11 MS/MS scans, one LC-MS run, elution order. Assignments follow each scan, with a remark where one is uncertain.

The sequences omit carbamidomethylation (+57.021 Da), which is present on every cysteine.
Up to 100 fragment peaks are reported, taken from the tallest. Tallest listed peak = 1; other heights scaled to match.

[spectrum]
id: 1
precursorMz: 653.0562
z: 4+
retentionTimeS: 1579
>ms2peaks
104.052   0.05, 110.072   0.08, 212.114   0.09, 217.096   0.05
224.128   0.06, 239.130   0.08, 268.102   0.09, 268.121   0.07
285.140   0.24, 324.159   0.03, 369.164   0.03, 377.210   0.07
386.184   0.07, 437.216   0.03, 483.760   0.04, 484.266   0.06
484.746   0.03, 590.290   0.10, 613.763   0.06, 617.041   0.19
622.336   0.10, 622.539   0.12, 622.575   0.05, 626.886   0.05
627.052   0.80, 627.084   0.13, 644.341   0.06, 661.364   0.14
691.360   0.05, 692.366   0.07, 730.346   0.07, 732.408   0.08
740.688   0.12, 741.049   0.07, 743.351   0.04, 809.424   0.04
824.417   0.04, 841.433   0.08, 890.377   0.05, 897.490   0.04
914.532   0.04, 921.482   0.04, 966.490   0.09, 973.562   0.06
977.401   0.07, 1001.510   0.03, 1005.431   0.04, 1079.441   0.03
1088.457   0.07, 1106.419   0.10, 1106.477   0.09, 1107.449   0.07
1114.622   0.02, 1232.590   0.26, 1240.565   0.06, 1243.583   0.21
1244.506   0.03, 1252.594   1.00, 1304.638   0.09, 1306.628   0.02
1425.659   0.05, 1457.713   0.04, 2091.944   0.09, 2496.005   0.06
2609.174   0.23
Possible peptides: unidentified
Precursor neutral mass: 2608.196 Da

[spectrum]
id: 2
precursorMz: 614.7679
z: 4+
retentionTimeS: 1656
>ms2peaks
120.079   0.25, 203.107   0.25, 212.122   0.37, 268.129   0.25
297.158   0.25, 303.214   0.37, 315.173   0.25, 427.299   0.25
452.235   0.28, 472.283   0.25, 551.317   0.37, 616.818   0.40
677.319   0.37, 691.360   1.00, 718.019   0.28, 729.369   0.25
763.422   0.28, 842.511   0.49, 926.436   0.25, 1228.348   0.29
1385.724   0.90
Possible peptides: no confident match
Precursor neutral mass: 2455.042 Da

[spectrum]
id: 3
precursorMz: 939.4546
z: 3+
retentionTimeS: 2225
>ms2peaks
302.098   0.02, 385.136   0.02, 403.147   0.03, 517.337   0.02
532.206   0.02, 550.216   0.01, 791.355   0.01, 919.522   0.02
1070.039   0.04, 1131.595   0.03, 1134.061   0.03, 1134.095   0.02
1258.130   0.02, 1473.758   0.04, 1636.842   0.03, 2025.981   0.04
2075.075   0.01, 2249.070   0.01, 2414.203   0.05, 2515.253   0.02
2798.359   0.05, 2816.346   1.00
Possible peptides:
  DGETFQLM(ox)ELYGREPDLSSDIKEK: probable, 90%
Theoretical neutral mass: 2815.3222 Da; Protein match: Major urinary protein 20 (Mup20, Q5FW60); Protein's organism: Mus musculus; Precursor neutral mass: 2815.342 Da
Ion assignments: 517.337 [y4]; 919.522 [y8]; 1131.595 [y10]; 1473.758 [y13]; 1636.842 [y14]; 2025.981 [y17]; 1070.039 [y18++]; 1134.061 [y19++]; 2414.203 [y20]; 2515.253 [y21]; 1258.130 [y21++]; 302.098 [b3]; 403.147 [b4]; 550.216 [b5]; 791.355 [b7]; 2075.075 [y18-CH4SO]; 385.136 [b4-H2O]; 532.206 [b5-H2O]; 2816.346 [p]

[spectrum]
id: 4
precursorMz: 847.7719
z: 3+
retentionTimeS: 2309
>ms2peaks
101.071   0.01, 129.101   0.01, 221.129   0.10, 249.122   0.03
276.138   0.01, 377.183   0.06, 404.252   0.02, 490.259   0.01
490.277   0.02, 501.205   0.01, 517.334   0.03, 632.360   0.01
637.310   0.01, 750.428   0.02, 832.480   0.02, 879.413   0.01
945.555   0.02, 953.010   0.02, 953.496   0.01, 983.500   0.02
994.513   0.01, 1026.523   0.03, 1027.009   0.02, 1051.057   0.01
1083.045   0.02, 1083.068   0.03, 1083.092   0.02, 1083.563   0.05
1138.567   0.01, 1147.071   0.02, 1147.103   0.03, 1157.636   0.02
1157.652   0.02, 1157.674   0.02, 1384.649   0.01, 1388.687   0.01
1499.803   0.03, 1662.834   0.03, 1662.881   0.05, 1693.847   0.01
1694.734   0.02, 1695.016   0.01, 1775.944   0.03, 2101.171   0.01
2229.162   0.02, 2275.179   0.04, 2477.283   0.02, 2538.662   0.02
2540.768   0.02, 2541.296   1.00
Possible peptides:
  TFQLM(ox)ELYGREPDLSLDIKEK: secure, 99%
Theoretical neutral mass: 2540.2832 Da; Protein match: Major urinary protein 3 (Mup3, P04939); Protein's organism: Mus musculus; Precursor neutral mass: 2540.294 Da
Ion assignments: 404.252 [y3]; 517.334 [y4]; 632.360 [y5]; 832.480 [y7]; 945.555 [y8]; 1157.636 [y10]; 1499.803 [y13]; 1662.881 [y14]; 1775.944 [y15]; 953.010 [y16++]; 1026.523 [y17++]; 1083.068 [y18++]; 1147.103 [y19++]; 249.122 [b2]; 377.183 [b3]; 490.259 [b4]; 637.310 [b5]; 879.413 [b7]; 1384.649 [b11]; 129.101 [y1-H2O]; 1051.057 [y18-CH4SO++]; 2229.162 [y19-CH4SO]; 2275.179 [y19-H2O]; 1138.567 [y19-NH3++]; 221.129 [a2]; 2541.296 [p]; 490.277 [LYGR internal]; 101.071 [imm. Q]; 1083.563 [y18++ isotope]

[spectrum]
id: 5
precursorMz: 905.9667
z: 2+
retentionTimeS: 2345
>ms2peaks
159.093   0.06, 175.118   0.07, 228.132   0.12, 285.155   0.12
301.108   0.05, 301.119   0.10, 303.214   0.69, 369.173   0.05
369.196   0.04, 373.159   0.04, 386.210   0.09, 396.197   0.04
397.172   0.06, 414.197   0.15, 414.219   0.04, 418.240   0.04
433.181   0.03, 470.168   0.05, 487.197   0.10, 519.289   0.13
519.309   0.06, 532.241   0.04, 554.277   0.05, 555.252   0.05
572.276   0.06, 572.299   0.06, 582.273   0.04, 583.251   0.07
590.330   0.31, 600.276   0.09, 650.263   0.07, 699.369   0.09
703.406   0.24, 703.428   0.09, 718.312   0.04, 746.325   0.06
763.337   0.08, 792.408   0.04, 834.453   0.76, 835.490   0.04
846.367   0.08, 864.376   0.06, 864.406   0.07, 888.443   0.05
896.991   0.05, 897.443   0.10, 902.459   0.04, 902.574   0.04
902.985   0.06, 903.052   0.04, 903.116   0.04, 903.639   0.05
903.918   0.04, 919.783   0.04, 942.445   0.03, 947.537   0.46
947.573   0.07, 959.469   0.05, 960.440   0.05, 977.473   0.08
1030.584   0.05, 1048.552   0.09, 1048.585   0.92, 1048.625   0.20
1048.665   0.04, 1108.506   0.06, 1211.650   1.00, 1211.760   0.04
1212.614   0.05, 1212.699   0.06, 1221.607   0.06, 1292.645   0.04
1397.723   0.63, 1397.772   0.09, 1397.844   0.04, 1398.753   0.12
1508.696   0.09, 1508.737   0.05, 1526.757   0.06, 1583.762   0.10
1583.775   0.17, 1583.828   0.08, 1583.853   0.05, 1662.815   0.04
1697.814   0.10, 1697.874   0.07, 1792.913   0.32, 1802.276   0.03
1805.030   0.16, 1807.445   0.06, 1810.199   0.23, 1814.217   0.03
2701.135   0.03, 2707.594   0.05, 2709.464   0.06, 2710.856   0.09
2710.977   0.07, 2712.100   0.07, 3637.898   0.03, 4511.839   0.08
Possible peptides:
  INGEWYTIMLATDKR: secure, 99%
Theoretical neutral mass: 1809.9084 Da; Protein match: Major urinary protein 20 (Mup20, Q5FW60); Protein's organism: Mus musculus; Precursor neutral mass: 1809.919 Da
Ion assignments: 175.118 [y1]; 303.214 [y2]; 418.240 [y3]; 519.289 [y4]; 590.330 [y5]; 703.406 [y6]; 834.453 [y7]; 947.537 [y8]; 1048.585 [y9]; 1211.650 [y10]; 1397.723 [y11]; 699.369 [y11++]; 1526.757 [y12]; 1583.775 [y13]; 792.408 [y13++]; 1697.814 [y14]; 228.132 [b2]; 285.155 [b3]; 414.197 [b4]; 600.276 [b5]; 763.337 [b6]; 864.376 [b7]; 977.473 [b8]; 1108.506 [b9]; 1221.607 [b10]; 1292.645 [b11]; 1508.696 [b13]; 1030.584 [y9-H2O]; 1508.737 [y12-H2O]; 397.172 [b4-NH3]; 582.273 [b5-H2O]; 583.251 [b5-NH3]; 746.325 [b6-NH3]; 846.367 [b7-H2O]; 959.469 [b8-H2O]; 960.440 [b8-NH3]; 897.443 [p-NH3++]; 159.093 [imm. W]

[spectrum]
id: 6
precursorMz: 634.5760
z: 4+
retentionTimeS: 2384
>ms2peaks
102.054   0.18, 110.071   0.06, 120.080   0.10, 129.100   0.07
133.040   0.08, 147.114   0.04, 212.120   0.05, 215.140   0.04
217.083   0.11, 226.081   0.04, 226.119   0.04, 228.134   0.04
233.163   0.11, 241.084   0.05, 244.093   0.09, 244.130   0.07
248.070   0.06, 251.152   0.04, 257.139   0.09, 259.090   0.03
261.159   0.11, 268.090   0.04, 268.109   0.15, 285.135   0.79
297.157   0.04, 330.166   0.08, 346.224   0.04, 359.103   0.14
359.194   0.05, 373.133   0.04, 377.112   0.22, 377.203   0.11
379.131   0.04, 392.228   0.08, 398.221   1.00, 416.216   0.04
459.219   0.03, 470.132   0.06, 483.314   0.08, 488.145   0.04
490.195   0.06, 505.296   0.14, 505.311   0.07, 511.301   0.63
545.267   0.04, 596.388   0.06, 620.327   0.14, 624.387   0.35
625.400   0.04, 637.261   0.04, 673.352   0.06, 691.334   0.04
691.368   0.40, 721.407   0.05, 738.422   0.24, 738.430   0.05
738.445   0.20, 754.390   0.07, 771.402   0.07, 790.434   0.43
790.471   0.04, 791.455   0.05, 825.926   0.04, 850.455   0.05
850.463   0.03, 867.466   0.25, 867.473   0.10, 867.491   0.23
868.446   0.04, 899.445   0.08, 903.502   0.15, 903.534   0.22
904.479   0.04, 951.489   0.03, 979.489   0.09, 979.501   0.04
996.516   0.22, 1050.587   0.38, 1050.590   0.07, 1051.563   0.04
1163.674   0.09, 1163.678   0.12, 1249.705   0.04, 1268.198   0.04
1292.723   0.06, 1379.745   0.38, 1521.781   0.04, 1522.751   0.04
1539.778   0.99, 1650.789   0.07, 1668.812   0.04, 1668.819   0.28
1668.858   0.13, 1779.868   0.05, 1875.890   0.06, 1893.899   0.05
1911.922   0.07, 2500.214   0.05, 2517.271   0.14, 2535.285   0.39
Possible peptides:
  FHIIINEECSEIFLVADKTEK: secure, 99%
Theoretical neutral mass: 2534.2727 Da; Protein match: Major urinary protein 20 (Mup20, Q5FW60); Protein's organism: Mus musculus; Precursor neutral mass: 2534.275 Da
Ion assignments: 147.114 [y1]; 377.203 [y3]; 505.296 [y4]; 620.327 [y5]; 691.368 [y6]; 790.434 [y7]; 903.502 [y8]; 1050.587 [y9]; 1163.674 [y10]; 1292.723 [y11]; 1379.745 [y12]; 1539.778 [y13]; 1668.812 [y14]; 899.445 [y15++]; 1911.922 [y16]; 285.135 [b2]; 398.221 [b3]; 511.301 [b4]; 624.387 [b5]; 738.430 [b6]; 867.473 [b7]; 996.516 [b8]; 359.194 [y3-H2O]; 673.352 [y6-H2O]; 1521.781 [y13-H2O]; 1522.751 [y13-NH3]; 1650.789 [y14-H2O]; 1779.868 [y15-H2O]; 1893.899 [y16-H2O]; 721.407 [b6-NH3]; 850.455 [b7-NH3]; 979.489 [b8-NH3]; 257.139 [a2]; 2535.285 [p]; 217.083 [SE internal]; 226.081 [NE-H2O internal]; 228.134 [IN internal]; 244.093 [NE internal]; 244.130 [DK internal]; 248.070 [CS internal]; 251.152 [HI internal]; 261.159 [IF internal]; 330.166 [SEI internal]; 359.103 [ECS-H2O internal]; 377.112 [ECS internal]; 416.216 [ADKT internal]; 490.195 [CSEI internal]; 102.054 [imm. E]; 110.071 [imm. H]; 120.080 [imm. F]

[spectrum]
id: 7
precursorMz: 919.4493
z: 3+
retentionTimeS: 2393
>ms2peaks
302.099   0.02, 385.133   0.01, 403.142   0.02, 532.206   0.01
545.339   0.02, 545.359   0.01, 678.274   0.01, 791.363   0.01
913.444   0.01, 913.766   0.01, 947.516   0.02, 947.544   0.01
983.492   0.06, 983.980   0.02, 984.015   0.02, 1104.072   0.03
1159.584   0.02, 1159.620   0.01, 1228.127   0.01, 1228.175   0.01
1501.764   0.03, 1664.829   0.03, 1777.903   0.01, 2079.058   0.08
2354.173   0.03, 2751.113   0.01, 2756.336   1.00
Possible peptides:
  DGETFQLMGLYGREPDLSSDIKER: probable, 90%
Theoretical neutral mass: 2755.3123 Da; Precursor neutral mass: 2755.326 Da
Ion assignments: 545.339 [y4]; 947.516 [y8]; 1159.584 [y10]; 1501.764 [y13]; 1664.829 [y14]; 1777.903 [y15]; 983.492 [y17++]; 2079.058 [y18]; 1104.072 [y19++]; 2354.173 [y20]; 1228.127 [y21++]; 302.099 [b3]; 403.142 [b4]; 678.274 [b6]; 791.363 [b7]; 385.133 [b4-H2O]; 532.206 [b5-H2O]; 913.444 [p-H2O+++]; 913.766 [p-NH3+++]; 2756.336 [p]

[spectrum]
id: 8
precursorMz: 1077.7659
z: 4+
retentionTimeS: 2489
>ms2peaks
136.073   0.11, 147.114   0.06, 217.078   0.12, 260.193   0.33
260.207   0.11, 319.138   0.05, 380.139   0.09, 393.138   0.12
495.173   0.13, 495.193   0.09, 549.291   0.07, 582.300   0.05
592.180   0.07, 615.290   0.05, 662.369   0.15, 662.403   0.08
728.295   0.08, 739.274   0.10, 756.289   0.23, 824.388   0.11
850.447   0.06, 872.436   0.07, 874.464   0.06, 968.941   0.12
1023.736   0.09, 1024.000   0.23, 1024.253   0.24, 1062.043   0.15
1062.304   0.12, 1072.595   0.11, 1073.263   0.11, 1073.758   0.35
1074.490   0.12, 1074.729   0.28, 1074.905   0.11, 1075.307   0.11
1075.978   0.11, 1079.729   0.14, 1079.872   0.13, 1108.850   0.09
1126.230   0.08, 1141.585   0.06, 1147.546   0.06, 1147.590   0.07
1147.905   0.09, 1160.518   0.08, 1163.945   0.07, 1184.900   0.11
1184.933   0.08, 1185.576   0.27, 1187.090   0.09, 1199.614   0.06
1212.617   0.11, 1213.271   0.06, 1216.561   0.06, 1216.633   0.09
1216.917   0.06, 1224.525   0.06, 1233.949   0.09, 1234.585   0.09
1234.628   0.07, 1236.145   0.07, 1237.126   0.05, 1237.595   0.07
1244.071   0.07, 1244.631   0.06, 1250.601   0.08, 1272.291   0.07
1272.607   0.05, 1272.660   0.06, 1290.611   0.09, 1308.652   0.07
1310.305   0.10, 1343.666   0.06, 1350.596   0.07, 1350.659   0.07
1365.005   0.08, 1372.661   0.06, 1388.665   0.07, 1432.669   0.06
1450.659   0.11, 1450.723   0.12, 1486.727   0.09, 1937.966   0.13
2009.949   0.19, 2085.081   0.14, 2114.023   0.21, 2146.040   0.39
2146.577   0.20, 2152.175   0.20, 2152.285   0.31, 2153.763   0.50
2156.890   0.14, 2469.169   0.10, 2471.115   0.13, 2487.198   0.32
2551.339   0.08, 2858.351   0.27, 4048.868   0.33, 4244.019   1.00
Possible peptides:
  TDYDNFLM(ox)AHLINEKDGETFQLM(ox)GLYGREPDLSSDIK: probable, 90%
Theoretical neutral mass: 4307.0039 Da; Precursor neutral mass: 4307.034 Da
Ion assignments: 147.114 [y1]; 260.193 [y2]; 549.291 [y5]; 662.369 [y6]; 874.464 [y8]; 1216.633 [y11]; 1937.966 [y17]; 2487.198 [y22]; 1244.071 [y22++]; 872.436 [y23+++]; 1372.661 [y24++]; 2858.351 [y25]; 1184.900 [y31+++]; 1233.949 [y32+++]; 1310.305 [y34+++]; 1023.736 [y35++++]; 217.078 [b2]; 380.139 [b3]; 495.173 [b4]; 756.289 [b6]; 1450.659 [b12]; 968.941 [b16++]; 4048.868 [b35]; 1141.585 [y10-H2O]; 1199.614 [y11-NH3]; 2469.169 [y22-H2O]; 592.180 [b5-NH3]; 1432.669 [b12-H2O]; 728.295 [a6]; 1073.263 [p-H2O++++]; 136.073 [imm. Y]

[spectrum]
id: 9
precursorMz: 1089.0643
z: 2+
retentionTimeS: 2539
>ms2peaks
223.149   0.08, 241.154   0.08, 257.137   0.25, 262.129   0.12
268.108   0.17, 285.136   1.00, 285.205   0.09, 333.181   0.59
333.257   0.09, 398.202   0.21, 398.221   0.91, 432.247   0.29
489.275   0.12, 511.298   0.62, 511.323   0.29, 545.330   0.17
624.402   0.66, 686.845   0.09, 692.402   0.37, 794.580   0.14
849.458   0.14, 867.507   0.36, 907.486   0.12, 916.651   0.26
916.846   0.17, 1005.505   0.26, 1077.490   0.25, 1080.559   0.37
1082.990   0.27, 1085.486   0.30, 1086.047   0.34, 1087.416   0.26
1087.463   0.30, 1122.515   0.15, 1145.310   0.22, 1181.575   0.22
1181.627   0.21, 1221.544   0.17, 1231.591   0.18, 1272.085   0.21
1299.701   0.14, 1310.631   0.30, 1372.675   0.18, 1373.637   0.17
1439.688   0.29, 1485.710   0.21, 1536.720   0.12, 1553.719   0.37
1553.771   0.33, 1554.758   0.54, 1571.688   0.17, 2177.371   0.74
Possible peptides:
  FHIIINEECSEIFLVADK: secure, 99%
Theoretical neutral mass: 2176.0874 Da; Protein match: Major urinary protein 20 (Mup20, Q5FW60); Protein's organism: Mus musculus; Precursor neutral mass: 2176.114 Da
Ion assignments: 333.181 [y3]; 432.247 [y4]; 545.330 [y5]; 692.402 [y6]; 1181.575 [y10]; 1310.631 [y11]; 1439.688 [y12]; 1553.719 [y13]; 285.136 [b2]; 398.221 [b3]; 511.298 [b4]; 1485.710 [b12]; 849.458 [b7-H2O]; 257.137 [a2]

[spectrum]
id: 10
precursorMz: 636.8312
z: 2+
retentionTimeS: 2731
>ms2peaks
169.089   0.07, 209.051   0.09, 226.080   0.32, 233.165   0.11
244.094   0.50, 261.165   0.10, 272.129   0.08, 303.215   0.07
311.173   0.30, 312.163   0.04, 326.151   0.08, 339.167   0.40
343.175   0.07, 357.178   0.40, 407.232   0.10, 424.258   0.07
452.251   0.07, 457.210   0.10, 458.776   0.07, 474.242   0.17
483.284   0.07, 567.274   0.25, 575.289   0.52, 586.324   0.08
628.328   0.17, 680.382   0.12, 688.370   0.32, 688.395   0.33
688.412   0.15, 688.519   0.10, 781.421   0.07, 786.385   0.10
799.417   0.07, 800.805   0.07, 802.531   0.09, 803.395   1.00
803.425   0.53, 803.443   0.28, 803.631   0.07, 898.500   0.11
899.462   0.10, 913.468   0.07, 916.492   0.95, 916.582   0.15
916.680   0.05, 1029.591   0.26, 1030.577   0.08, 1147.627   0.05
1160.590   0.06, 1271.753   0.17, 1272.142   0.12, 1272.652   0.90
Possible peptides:
  ENIIDLTNANR: secure, 99%
Theoretical neutral mass: 1271.6470 Da; Protein match: Major urinary protein 20 (Mup20, Q5FW60); Protein's organism: Mus musculus; Precursor neutral mass: 1271.648 Da
Ion assignments: 474.242 [y4]; 575.289 [y5]; 688.370 [y6]; 803.395 [y7]; 916.492 [y8]; 244.094 [b2]; 357.178 [b3]; 799.417 [b7]; 913.468 [b8]; 343.175 [y3-NH3]; 457.210 [y4-NH3]; 786.385 [y7-NH3]; 899.462 [y8-NH3]; 226.080 [b2-H2O]; 339.167 [b3-H2O]; 452.251 [b4-H2O]; 567.274 [b5-H2O]; 781.421 [b7-H2O]; 628.328 [p-NH3++]; 1272.652 [p]

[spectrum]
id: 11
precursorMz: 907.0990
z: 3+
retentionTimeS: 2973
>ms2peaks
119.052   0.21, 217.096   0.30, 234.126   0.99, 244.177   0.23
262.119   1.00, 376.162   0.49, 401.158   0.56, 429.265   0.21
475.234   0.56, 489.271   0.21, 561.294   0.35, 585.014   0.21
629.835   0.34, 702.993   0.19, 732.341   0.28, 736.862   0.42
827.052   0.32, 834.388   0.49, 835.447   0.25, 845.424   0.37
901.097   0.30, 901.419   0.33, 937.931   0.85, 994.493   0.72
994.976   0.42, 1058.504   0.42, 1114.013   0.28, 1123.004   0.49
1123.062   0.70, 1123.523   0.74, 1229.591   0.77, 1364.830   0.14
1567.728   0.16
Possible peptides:
  NFNVEQISGYWFSIAEASDEREK: probable, 90%
Theoretical neutral mass: 2718.2562 Da; Protein match: Major urinary protein 21 (Mup21, Q80YX8); Protein's organism: Mus musculus; Precursor neutral mass: 2718.275 Da
Ion assignments: 561.294 [y4]; 834.388 [y7]; 1567.728 [y13]; 937.931 [y16++]; 994.493 [y17++]; 1058.504 [y18++]; 1123.004 [y19++]; 1229.591 [y21++]; 262.119 [b2]; 376.162 [b3]; 475.234 [b4]; 732.341 [b6]; 845.424 [b7]; 1114.013 [y19-H2O++]; 234.126 [a2]; 901.097 [p-H2O+++]; 901.419 [p-NH3+++]

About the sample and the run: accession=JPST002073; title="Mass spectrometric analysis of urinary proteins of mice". Organism: Mus musculus. The study identifies urinary proteins that rise when proximal tubular endocytic uptake via megalin is lost. Urine from conditional megalin knockout mice was compared with control mice, and urine from cilastatin-treated C57BL/6J mice with vehicle-treated mice, with four mice per group and two injections per sample. Digestion: trypsin. Instrument | TripleTOF 5600.